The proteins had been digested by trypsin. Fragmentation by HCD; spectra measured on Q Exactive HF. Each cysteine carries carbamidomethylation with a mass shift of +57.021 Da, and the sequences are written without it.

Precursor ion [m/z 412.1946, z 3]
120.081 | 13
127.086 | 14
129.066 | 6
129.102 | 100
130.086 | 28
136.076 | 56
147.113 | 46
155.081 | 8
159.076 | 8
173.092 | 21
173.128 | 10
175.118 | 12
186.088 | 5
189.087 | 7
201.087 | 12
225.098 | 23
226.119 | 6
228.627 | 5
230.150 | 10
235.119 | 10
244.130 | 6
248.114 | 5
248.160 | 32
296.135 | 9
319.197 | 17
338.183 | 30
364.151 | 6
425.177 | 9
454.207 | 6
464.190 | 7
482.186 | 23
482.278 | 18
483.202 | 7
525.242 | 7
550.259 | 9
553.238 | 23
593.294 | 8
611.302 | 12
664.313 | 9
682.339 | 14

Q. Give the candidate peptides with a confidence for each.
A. {"HSAEGAAEYATK": "99%"}

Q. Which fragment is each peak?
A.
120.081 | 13 ?
127.086 | 14 ?
129.066 | 6 int GA
129.102 | 100 y1-H2O
130.086 | 28 y1-NH3
136.076 | 56 Imm-Y
147.113 | 46 y1
155.081 | 8 int AT-H2O
159.076 | 8 int SA
173.092 | 21 int AT
173.128 | 10 ?
175.118 | 12 ?
186.088 | 5 ?
189.087 | 7 ?
201.087 | 12 int AE
225.098 | 23 b2
226.119 | 6 ?
228.627 | 5 ?
230.150 | 10 y2-H2O
235.119 | 10 ?
244.130 | 6 ?
248.114 | 5 ?
248.160 | 32 y2
296.135 | 9 b3
319.197 | 17 y3
338.183 | 30 ?
364.151 | 6 int AEY
425.177 | 9 b4
454.207 | 6 ?
464.190 | 7 b5-H2O
482.186 | 23 ?
482.278 | 18 ?
483.202 | 7 ?
525.242 | 7 a6
550.259 | 9 ?
553.238 | 23 b6
593.294 | 8 y5-H2O
611.302 | 12 y5
664.313 | 9 ?
682.339 | 14 y6